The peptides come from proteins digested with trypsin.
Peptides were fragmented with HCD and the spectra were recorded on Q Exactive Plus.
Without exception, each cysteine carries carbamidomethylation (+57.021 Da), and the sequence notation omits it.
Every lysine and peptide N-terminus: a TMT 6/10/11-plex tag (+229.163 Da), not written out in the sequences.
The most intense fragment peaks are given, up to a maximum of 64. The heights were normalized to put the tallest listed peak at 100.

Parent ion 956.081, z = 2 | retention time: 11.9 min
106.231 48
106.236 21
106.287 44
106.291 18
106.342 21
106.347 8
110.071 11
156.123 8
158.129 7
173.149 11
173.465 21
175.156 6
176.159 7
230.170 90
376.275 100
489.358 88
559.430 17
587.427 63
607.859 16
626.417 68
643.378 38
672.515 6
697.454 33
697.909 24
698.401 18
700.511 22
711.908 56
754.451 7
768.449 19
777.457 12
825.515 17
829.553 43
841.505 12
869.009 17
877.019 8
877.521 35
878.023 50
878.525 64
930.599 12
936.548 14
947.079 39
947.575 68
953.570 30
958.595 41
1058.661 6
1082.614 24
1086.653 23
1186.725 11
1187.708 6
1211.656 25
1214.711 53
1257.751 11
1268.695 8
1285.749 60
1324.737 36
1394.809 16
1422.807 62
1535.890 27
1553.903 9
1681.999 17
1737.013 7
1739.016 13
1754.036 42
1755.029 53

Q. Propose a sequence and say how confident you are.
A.
  KLEEQQAHLK | 0.99

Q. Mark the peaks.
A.
* 110.071 = immonium H
* 230.170 = tag ion
* 376.275 = y1
* 489.358 = y2
* 559.430 = a1
* 587.427 = b1
* 607.859 = b6^2
* 626.417 = y3
* 643.378 = b7^2
* 672.515 = a2
* 697.454 = y4
* 700.511 = b2
* 711.908 = b8^2
* 768.449 = b9^2
* 825.515 = y5
* 829.553 = b3
* 930.599 = a4
* 936.548 = y6-NH3
* 947.079 = parent-H2O^2
* 947.575 = parent-NH3^2
* 953.570 = y6
* 958.595 = b4
* 1058.661 = a5
* 1082.614 = y7
* 1086.653 = b5
* 1211.656 = y8
* 1214.711 = b6
* 1257.751 = a7
* 1285.749 = b7
* 1324.737 = y9
* 1394.809 = a8
* 1422.807 = b8
* 1535.890 = b9

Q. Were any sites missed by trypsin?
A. 1 altogether: after K1.

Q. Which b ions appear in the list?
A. b1, b2, b3, b4, b5, b6, b7, b8 and b9.